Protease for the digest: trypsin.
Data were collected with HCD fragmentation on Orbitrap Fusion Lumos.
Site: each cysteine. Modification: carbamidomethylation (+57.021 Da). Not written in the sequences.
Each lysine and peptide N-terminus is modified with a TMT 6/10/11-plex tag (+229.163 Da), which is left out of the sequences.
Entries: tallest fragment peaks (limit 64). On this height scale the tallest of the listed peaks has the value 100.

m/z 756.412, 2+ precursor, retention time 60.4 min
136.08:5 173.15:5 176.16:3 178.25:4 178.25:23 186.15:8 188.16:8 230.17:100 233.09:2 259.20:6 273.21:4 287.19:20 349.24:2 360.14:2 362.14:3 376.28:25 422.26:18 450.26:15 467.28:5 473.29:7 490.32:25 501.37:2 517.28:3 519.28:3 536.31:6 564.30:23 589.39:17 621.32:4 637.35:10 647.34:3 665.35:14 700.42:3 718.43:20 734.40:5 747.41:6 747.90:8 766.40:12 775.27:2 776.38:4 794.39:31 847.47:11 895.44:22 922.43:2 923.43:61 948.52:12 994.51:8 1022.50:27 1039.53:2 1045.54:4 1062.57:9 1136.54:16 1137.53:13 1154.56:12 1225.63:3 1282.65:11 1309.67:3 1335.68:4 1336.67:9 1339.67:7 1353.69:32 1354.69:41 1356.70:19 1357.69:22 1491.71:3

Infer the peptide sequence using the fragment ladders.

Precursor m/z = 756.412, charge = 2+, neutral mass = 1510.809 Da.

Here is the y series, read from the C-terminus and starting from water plus a proton (19.018):
y1 376.28: +357.26 = K(+229.16)
y2 490.32: +114.04 = N
y3 589.39: +99.07 = V
y4 718.43: +129.04 = E
y5 847.47: +129.04 = E
y6 948.52: +101.05 = T
y7 1062.57: +114.05 = N
y8 1225.63: +163.06 = Y
From the last y ion to the intact peptide (MH+): 286.19 = G with the terminal +229.16

b ions, from the N-terminus, starting at a proton (1.007):
b1 287.19: +286.18 = G with the terminal +229.16
b2 450.26: +163.07 = Y
b3 564.30: +114.04 = N
b4 665.35: +101.05 = T
b5 794.39: +129.04 = E
b6 923.43: +129.04 = E
b7 1022.50: +99.07 = V
b8 1136.54: +114.04 = N
Delta mass, final b ion to full peptide (MH+ minus water): 357.27 = K(+229.16)

The match is GYNTEEVNK (calculated mass 1510.803 Da).

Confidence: near certain
Peak labels: [(136.08, "Imm-Y"), (230.17, "cleaved tag"), (259.20, "a1+"), (287.19, "b1+"), (360.14, "int TEE"), (376.28, "y1+"), (422.26, "a2+"), (450.26, "b2+"), (473.29, "y2-NH3+"), (490.32, "y2+"), (536.31, "a3+"), (564.30, "b3+"), (589.39, "y3+"), (637.35, "a4+"), (647.34, "b4-H2O+"), (665.35, "b4+"), (700.42, "y4-H2O+"), (718.43, "y4+"), (747.41, "precursor-H2O++"), (747.90, "precursor-NH3++"), (766.40, "a5+"), (776.38, "b5-H2O+"), (794.39, "b5+"), (847.47, "y5+"), (895.44, "a6+"), (923.43, "b6+"), (948.52, "y6+"), (994.51, "a7+"), (1022.50, "b7+"), (1045.54, "y7-NH3+"), (1062.57, "y7+"), (1136.54, "b8+"), (1225.63, "y8+")]